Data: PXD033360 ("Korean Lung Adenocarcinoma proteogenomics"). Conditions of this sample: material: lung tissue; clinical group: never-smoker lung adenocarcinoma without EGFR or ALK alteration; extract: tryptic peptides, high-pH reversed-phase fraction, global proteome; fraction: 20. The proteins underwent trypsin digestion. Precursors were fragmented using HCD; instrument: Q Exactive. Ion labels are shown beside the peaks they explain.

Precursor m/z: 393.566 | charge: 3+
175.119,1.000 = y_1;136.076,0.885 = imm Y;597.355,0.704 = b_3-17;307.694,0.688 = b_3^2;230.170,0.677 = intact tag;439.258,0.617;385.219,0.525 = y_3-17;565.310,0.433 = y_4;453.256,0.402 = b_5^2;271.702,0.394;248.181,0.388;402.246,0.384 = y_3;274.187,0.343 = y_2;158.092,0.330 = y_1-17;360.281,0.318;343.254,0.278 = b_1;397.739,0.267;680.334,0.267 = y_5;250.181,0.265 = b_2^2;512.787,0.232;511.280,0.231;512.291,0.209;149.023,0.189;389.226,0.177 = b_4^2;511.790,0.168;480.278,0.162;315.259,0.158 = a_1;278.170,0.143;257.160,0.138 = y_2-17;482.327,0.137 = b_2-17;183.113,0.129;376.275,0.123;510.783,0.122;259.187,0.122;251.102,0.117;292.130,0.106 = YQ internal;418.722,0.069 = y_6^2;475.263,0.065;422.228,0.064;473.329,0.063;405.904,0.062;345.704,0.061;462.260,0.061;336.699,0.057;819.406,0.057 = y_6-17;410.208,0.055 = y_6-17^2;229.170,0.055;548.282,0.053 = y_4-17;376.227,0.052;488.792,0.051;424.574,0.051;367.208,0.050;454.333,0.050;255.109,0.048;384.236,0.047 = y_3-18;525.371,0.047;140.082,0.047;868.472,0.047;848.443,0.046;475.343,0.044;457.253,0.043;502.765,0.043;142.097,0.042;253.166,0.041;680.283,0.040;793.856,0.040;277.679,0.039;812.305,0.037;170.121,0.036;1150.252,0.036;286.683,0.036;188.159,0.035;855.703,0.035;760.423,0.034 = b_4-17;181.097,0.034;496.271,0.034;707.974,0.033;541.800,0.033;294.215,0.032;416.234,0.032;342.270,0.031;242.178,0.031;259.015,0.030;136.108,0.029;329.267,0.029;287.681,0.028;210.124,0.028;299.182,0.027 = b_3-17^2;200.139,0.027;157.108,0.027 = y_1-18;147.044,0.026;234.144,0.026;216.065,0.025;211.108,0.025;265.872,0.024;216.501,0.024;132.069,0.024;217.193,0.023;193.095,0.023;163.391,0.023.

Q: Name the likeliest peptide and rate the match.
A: [TMT6plex]-LRDYQVR, probability 99%

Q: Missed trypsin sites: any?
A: Yes: after R2 (1 in all).